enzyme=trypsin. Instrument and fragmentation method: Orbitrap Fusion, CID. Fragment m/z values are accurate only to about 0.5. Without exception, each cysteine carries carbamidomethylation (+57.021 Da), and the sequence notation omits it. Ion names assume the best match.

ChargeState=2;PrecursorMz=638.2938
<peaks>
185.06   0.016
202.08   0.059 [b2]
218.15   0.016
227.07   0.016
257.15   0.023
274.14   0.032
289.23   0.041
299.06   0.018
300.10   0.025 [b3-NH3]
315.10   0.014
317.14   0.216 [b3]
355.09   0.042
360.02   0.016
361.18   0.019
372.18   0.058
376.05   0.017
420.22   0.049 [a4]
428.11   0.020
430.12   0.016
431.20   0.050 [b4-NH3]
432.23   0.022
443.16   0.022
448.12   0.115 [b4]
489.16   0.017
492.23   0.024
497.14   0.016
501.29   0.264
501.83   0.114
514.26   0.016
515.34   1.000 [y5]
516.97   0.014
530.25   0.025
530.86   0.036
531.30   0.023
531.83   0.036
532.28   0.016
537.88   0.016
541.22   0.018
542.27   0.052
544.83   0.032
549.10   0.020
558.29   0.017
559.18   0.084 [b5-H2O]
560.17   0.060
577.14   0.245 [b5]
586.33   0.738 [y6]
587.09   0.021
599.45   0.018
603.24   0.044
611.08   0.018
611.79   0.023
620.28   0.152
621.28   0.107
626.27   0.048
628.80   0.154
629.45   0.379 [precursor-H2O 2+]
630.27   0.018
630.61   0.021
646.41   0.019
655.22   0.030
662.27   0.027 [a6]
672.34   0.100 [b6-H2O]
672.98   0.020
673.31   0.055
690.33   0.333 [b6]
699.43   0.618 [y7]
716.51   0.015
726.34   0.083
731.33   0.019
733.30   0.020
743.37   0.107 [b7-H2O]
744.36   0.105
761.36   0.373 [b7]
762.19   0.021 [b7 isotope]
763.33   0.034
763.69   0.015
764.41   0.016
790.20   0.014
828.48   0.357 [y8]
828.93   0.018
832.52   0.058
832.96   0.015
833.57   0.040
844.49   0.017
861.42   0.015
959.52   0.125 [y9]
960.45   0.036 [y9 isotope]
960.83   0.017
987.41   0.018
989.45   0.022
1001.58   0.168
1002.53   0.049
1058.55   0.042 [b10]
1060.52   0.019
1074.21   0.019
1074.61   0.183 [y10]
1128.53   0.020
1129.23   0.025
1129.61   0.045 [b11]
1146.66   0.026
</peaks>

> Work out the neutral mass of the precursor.
Take the m/z, subtract 1.00728, multiply what remains by 2, and you get 1274.573 Da.

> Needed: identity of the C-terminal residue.
K = lysine.

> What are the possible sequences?
SNDMELAPEAAK
Probability correct: 99%
Next best: none

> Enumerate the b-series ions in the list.
b2, b3, b4, b5, b6, b7, b10 and b11.

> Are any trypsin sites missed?
No.

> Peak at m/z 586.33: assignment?
m/z 586.33 is assigned as y6, that is, the last 6 residues (APEAAK), charge 1+.

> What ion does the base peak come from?
m/z 515.34 is labelled y5, which refers to the last 5 residues (PEAAK), charge 1+.